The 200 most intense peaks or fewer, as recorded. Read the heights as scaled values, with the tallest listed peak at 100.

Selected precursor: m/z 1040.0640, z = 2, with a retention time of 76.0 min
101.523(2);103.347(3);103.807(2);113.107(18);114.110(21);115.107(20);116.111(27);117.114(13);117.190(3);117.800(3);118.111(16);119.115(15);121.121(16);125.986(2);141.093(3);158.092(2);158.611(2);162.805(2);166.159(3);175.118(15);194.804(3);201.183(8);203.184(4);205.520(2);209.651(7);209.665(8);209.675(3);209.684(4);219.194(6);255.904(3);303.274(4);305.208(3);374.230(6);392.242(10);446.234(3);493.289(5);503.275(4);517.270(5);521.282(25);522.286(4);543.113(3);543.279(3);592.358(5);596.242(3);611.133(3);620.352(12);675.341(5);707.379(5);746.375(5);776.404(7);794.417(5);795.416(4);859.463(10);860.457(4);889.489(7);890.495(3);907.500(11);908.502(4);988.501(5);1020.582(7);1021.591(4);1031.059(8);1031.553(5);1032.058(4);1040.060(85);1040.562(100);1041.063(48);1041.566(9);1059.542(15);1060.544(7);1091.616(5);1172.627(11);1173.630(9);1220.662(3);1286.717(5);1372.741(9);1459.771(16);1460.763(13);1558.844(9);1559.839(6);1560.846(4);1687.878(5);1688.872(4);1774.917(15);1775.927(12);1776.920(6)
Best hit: (itraq8)-SEVSSLIAELASAAAAER, probability 0.99
Modifications: an iTRAQ 8-plex tag on the N-terminus
Molecular formula: C81[13C]7H151N24[15N]O32
Share of listed intensity explained: 83%
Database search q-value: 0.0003
Residues the ladder does not order: S12-A13, A15-E17
Ion assignments:
reporter ion	113.107
reporter ion	114.110
reporter ion	115.107
reporter ion	116.111
reporter ion	117.114
reporter ion	118.111
reporter ion	119.115
reporter ion	121.121
y1-NH3	158.092
y1	175.118
b1	392.242
y4	446.234
a2	493.289
b2-H2O	503.275
y5	517.270
b2	521.282
b2 M+1	522.286
a3	592.358
b3	620.352
y7	675.341
b4	707.379
y8	746.375
b5-H2O	776.404
b5	794.417
b5 M+1	795.416
y9	859.463
b6-H2O	889.489
b6-H2O M+1	890.495
b6	907.500
b6 M+1	908.502
y10	988.501
b7	1020.582
b7 M+1	1021.591
p-H2O^2	1031.059
p-H2O^2 M+1	1031.553
p-H2O^2 M+2	1032.058
p^2	1040.060
p^2 M+1	1040.562
p^2 M+2	1041.063
p^2 M+3	1041.566
y11	1059.542
y11 M+1	1060.544
b8	1091.616
y12	1172.627
y12 M+1	1173.630
b9	1220.662
y14	1372.741
y15	1459.771
y15 M+1	1460.763
y16	1558.844
y16 M+1	1559.839
y16 M+2	1560.846
y17	1687.878
y17 M+1	1688.872

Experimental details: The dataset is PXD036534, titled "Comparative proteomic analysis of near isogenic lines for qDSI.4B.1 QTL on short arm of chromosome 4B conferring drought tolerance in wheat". Species: Triticum aestivum. Sample conditions: strain: near-isogenic line pair qDSI.4B.1-8; material: flag leaf; time: 7 days after anthesis; fraction: 8. Digestion enzyme: trypsin. Spectra were acquired on Q Exactive HF.